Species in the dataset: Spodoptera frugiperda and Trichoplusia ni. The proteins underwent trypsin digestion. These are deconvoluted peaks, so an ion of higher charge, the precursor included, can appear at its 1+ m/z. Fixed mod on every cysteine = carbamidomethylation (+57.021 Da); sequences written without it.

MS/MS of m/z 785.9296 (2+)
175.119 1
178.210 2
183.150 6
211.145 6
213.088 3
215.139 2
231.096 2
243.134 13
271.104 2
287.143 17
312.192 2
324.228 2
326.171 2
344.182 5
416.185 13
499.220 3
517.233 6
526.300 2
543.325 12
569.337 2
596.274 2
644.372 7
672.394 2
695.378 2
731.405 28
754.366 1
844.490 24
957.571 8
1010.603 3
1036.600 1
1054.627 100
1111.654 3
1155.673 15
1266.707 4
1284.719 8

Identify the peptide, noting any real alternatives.
- (ac)-MIETPIISTPGLTR: 99%

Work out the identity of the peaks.
175.119 is y_1, 183.150 is internal PI-28, 211.145 is internal PI, 213.088 is internal ET-18, 215.139 is internal LT, 231.096 is internal ET, 243.134 is internal IE, 287.143 is b_2, 312.192 is internal TPI, 324.228 is internal PII, 326.171 is internal IET-18, 344.182 is internal IET, 416.185 is b_3, 499.220 is b_4-18, 517.233 is b_4, 526.300 is y_5-17, 543.325 is y_5, 569.337 is y_11-18^2, 596.274 is b_5-18, 644.372 is y_6, 731.405 is y_7, 844.490 is y_8, 957.571 is y_9, 1054.627 is y_10, 1155.673 is y_11, 1266.707 is y_12-18, 1284.719 is y_12

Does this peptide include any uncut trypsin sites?
Count: 0.

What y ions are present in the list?
y1, y5, y6, y7, y8, y9, y10, y11 and y12.